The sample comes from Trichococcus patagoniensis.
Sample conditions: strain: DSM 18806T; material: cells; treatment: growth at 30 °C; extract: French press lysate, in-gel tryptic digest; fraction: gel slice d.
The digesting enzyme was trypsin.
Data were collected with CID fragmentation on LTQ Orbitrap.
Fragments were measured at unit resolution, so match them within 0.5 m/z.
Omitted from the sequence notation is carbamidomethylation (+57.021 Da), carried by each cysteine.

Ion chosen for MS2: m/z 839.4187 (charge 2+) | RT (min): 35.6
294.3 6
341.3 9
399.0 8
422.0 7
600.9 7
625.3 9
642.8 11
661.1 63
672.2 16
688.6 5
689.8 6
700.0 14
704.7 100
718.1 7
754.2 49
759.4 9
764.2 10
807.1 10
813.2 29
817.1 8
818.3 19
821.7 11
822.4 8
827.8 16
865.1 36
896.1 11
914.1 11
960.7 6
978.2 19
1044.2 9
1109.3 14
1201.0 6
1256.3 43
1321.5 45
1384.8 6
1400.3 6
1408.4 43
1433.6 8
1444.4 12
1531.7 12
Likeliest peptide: GLVSPDMLTNDIQM[+15.9949]K (99%)
Modified residues: oxidation on M14 | Elemental formula: C70H120N18O25S2 | Share of listed intensity explained: 70% | Cleavages seen: 9 of 14 | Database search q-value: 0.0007 | Observed mass: 1676.823 Da | Residues whose order the peaks leave open: G1-L2, P5-D6, N10-I12, Q13-M14
Fragment ions: y_3 422.0, y_6 764.2, y_7 865.1, y_8 978.2, y_9 1109.3, y_11 1321.5, y_11++ 661.1, y_12 1408.4, y_12++ 704.7, y_13++ 754.2, b_7 700.0, b_8 813.2, b_9 914.1, b_12 1256.3, b_14 1531.7, b_9-H2O 896.1